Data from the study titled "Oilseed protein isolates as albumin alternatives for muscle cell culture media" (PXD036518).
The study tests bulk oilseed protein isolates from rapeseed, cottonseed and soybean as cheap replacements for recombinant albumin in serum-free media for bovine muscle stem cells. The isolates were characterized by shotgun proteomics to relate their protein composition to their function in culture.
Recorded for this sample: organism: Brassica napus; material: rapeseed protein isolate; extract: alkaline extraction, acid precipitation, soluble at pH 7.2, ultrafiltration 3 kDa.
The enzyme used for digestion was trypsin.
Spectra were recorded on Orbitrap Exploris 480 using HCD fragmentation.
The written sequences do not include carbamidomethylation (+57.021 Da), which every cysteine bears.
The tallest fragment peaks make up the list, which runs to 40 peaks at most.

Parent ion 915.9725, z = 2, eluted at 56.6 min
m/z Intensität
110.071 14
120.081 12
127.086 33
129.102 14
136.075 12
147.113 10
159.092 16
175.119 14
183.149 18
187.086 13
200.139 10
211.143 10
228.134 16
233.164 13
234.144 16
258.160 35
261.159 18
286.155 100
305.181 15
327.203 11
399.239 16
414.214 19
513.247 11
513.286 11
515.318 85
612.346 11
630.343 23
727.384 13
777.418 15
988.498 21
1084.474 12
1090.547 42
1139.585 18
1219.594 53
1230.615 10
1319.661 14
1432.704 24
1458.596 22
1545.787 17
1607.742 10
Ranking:
1. VWLNVEGQQFDPIASK	secure, 99%
Error: -0.4 ppm
Backbone bonds with an ion: 11 of 15
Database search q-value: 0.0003
Neutral mass: 1829.930 Da
Stretches of unproven order: V1-W2, G7-Q9, P12-I13
Identified fragments: 120.081 is imm(F); 129.102 is y1-H2O+; 147.113 is y1+; 159.092 is imm(W); 183.149 is internal PI-CO; 200.139 is internal LN-CO; 211.143 is internal PI; 228.134 is internal LN; 234.144 is y2+; 258.160 is a2+; 286.155 is b2+; 305.181 is y3+; 327.203 is internal LNV; 399.239 is b3+; 414.214 is internal WLN; 513.286 is b4+; 515.318 is y5+; 612.346 is b5+; 630.343 is y6+; 777.418 is y7+; 1090.547 is y10+; 1219.594 is y11+; 1432.704 is y13+; 1545.787 is y14+